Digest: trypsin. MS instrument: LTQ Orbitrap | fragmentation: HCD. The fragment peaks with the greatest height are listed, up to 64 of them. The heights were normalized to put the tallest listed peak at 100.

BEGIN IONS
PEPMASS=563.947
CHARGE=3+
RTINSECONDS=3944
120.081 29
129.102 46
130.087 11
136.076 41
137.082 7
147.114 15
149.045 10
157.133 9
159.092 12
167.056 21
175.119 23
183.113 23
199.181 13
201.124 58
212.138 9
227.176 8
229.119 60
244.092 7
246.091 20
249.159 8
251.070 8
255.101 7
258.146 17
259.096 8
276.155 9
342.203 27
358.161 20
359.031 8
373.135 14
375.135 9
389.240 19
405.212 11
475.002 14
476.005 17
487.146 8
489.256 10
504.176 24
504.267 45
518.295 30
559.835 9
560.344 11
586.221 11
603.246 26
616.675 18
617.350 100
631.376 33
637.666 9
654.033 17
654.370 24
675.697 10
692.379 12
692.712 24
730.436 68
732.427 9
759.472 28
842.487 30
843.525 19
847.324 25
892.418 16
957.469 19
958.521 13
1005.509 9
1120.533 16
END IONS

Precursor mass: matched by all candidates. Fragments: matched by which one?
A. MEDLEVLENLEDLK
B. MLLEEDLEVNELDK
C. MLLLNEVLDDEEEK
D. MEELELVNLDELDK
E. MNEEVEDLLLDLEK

Choose E, MNEEVEDLLLDLEK. b and y ions with a match: 3 for A, 2 for B, 2 for C, 2 for D and 12 for E.

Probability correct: 0.99
Explained peaks: y1 at 147.11 | y2 at 276.16 | y3 at 389.24 | y4 at 504.27 | y5 at 617.35 | y6 at 730.44 | y7 at 843.53 | b2 at 246.09 | b3 at 375.14 | b4 at 504.18 | b5 at 603.25 | b7 at 847.32 | y1-H2O at 129.10 | y1-NH3 at 130.09 | y2-H2O at 258.15 | b4-NH3 at 487.15 | b5-NH3 at 586.22 | int. DLL at 342.20 | int. EEV at 358.16 | int. NEE at 373.14